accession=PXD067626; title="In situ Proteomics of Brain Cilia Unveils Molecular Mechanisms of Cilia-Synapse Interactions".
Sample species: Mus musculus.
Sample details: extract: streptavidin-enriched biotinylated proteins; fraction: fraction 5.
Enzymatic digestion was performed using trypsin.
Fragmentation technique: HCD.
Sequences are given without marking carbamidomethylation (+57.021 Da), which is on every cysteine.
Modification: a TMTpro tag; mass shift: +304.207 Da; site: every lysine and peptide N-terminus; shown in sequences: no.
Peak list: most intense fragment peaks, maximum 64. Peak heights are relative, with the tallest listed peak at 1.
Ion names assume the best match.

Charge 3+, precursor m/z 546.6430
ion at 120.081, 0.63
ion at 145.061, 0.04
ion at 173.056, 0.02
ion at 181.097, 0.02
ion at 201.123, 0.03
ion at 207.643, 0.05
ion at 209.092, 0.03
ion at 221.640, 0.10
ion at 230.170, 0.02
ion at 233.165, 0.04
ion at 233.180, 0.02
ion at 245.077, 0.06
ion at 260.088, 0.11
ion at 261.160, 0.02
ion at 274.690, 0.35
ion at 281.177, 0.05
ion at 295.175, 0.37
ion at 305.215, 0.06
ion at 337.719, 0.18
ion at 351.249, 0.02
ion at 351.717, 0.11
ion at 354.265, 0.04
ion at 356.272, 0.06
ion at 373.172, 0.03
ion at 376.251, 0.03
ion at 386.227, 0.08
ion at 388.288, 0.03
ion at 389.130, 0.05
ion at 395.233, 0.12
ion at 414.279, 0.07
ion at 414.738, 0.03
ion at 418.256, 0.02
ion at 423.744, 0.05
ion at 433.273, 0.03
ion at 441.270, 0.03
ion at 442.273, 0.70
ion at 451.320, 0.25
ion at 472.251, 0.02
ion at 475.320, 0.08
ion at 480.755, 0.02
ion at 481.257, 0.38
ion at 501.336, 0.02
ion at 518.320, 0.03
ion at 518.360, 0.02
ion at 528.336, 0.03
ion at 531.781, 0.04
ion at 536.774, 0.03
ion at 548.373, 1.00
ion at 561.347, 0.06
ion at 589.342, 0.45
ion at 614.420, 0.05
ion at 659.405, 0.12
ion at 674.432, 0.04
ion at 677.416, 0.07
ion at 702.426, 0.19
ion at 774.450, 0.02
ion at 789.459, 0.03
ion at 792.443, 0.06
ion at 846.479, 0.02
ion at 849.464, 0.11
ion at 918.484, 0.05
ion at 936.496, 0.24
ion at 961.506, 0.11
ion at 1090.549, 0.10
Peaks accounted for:
y1 +K	451.320
y2 +P	548.373
y2(2+)	274.690
y3 +E	677.416
y4 +D	792.443
y5 +G	849.464
y6 +S	936.496
b1 +H	442.273
b1(2+)	221.640
b2 +F	589.342
b2(2+)	295.175
b3 +I	702.426
b3(2+)	351.717
b4 +S	789.459
b4(2+)	395.233
b5 +G	846.479
b5(2+)	423.744
b6 +D	961.506
b6(2+)	481.257
b7 +E	1090.549
y3-H2O	659.405
y6-H2O	918.484
b4-H2O(2+)	386.227
b5-H2O(2+)	414.738
b6-H2O(2+)	472.251
b7-H2O(2+)	536.774
a1	414.279
a2	561.347
a3	674.432
internal SG	145.061
internal GD	173.056
internal IS	201.123
internal FI-CO	233.165
internal DE	245.077
internal SGD	260.088
internal FI	261.160
internal ISGD	373.172
internal SGDE	389.130
imm. F	120.081
cleaved tag	305.215
Candidate: HFISGDEPK
Match confidence: confident, 99%
Chemical formula: C62[13C]14H118N14[15N]4O21
Cleavages seen: 8 of 8
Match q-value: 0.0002
Protein match: 2',3'-cyclic-nucleotide 3'-phosphodiesterase (Cnp, P16330)
Position in protein: 224-232
Observed mass: 1636.907 Da
Stretches of unproven order: none